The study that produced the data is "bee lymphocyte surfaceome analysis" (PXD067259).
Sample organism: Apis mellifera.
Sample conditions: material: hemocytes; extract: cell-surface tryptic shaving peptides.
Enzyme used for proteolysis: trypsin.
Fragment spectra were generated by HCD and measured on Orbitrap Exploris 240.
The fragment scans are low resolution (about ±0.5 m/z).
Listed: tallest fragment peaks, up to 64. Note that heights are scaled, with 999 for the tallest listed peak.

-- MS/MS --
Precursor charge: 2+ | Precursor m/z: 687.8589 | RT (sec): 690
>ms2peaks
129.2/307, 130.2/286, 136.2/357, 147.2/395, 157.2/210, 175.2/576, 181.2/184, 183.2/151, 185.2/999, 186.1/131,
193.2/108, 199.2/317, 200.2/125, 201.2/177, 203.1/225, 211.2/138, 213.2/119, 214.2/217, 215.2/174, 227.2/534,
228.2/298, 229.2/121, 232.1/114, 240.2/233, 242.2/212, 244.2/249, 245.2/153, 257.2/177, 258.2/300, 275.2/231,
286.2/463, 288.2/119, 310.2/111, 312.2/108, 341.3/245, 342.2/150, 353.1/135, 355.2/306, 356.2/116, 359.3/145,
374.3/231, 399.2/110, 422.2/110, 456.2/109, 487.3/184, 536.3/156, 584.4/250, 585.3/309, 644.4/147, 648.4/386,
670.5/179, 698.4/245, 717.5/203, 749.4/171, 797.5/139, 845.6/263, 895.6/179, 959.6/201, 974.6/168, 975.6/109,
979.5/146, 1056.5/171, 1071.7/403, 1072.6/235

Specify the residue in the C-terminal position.
That is lysine (K).

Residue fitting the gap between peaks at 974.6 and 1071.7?
gap=97.1; residue=proline (P); residue mass=97.1

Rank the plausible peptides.
  TTTPEQTEIVQK | near certain, 99%

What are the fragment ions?
b2-H2O+	185.2
a2+	175.2
b3-H2O+	286.2
y9+	1071.7
y1+	147.2
y1-H2O+	129.2
y2-NH3+	258.2
y7+	845.6
y9+ 13C	1072.6
y2+	275.2
y3+	374.3
b2+	203.1
y6+	717.5
y4+	487.3
y2-H2O+	257.2
y8+	974.6
y9++	536.3
y6++	359.3
y8+ 13C	975.6